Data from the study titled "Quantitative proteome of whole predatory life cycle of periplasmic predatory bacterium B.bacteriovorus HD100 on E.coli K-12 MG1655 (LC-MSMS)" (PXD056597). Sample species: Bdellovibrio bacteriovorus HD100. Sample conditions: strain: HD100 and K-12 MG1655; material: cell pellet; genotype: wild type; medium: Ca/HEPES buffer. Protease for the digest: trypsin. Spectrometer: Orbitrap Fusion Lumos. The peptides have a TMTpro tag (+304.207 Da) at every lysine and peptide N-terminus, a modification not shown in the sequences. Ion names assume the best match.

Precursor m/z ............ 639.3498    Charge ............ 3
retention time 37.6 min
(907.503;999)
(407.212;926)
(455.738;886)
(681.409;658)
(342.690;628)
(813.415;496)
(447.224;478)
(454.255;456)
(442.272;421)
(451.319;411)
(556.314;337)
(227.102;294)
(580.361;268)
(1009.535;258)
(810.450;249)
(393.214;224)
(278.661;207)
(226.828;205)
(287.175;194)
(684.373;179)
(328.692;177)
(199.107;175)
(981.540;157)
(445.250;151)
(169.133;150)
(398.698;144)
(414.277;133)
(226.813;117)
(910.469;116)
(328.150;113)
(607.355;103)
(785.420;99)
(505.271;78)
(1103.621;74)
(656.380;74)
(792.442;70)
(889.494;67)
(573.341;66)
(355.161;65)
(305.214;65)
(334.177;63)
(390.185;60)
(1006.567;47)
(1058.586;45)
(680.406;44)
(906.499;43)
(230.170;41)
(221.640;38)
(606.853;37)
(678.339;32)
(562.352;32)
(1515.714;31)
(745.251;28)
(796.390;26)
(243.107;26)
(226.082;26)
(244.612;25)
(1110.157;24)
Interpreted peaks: int(EP-CO) = 199.107, b1++ = 221.640, int(EP) = 227.102, int(NQ) = 243.107, b2++ = 278.661, intact tag = 305.214, int(PET) = 328.150, b3-NH3++ = 334.177, b3++ = 342.690, int(QEP) = 355.161, b4-NH3++ = 398.698, b4++ = 407.212, a1+ = 414.277, b1+ = 442.272, y5-H2O++ = 445.250, b5-NH3++ = 447.224, y1+ = 451.319, y5++ = 454.255, b5++ = 455.738, b6++ = 505.271, b2+ = 556.314, y2-H2O+ = 562.352, y2+ = 580.361, a3+ = 656.380, y3+ = 681.409, b3+ = 684.373, a4+ = 785.420, y4-H2O+ = 792.442, b4-NH3+ = 796.390, y4+ = 810.450, b4+ = 813.415, y5-H2O+ = 889.494, y5+ = 907.503, b5+ = 910.469, a6+ = 981.540, y6+ = 1006.567, b6+ = 1009.535, y7+ = 1103.621
Call: HNQEPVPETEK, probability 0.99
Molecular formula: C71[13C]14H136N18[15N]4O27
Protein match: Arginine--tRNA ligase (argS, Q6MLI2)
Protein's organism: Bdellovibrio bacteriovorus
Neutral mass: 1915.028 Da
Order not fixed by the main ion series: none